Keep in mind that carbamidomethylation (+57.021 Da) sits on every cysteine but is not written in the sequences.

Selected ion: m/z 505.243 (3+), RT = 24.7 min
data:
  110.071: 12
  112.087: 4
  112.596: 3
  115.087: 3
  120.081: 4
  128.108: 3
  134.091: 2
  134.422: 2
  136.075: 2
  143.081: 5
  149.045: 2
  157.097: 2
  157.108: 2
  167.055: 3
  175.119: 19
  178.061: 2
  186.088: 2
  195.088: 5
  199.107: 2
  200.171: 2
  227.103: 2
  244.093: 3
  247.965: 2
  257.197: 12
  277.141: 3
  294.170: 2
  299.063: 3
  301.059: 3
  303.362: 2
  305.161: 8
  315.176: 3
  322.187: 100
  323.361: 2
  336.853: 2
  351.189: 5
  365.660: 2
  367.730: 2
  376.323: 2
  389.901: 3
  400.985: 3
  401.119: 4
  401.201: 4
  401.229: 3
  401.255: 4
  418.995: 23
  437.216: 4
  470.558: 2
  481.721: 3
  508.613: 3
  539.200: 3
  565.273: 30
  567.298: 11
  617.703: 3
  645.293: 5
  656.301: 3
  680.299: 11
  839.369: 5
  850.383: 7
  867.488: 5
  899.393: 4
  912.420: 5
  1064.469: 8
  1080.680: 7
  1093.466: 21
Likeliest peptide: VGHRPEGTDGADFR
How sure: 99%
Modifications: none
Molecular formula: C63H96N22O22
Theoretical neutral mass: 1512.7070 Da
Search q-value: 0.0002
Organism: Schistosoma mansoni
Interpreted peaks: {"110.071": "immonium H", "112.087": "immonium R-NH3", "120.081": "immonium F", "157.097": "b2", "157.108": "y1-H2O", "175.119": "y1", "195.088": "int(GH)", "199.107": "int(PE-CO)", "227.103": "int(PE)", "244.093": "int(DGA)", "294.170": "int(HR)", "305.161": "y2-NH3", "322.187": "y2", "351.189": "int(GHR)", "437.216": "y3", "565.273": "y5", "680.299": "y6", "1064.469": "y10"}

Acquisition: Source species: Schistosoma mansoni. The sample: material: esophageal fragment of adult worm; time: adult, 45 days after mouse infection. Enzymatic digestion was performed using trypsin. Instrument: Q Exactive HF.